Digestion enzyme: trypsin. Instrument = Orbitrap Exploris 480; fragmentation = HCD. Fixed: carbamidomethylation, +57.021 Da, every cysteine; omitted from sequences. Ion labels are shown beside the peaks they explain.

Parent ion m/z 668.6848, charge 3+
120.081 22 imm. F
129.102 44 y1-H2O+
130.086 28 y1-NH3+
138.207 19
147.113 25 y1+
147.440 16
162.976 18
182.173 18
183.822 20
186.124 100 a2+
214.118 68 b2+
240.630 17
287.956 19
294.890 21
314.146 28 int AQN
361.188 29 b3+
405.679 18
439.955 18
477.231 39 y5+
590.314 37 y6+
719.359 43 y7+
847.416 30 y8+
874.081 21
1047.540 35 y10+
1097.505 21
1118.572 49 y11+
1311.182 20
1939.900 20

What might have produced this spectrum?
- NVFIAQNVASLQELGGSEK (confidence 0.99)

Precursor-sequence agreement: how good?
The calculated m/z comes out at 668.6847, for an error of +0.1 ppm.

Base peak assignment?
m/z: 186.124 | Ion: a2+ | Description: the first 2 residues (NV), charge 1+, minus CO

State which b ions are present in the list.
b2 and b3.

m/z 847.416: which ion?
The peak at m/z 847.416 belongs to y8+, i.e. the last 8 residues (QELGGSEK), charge 1+.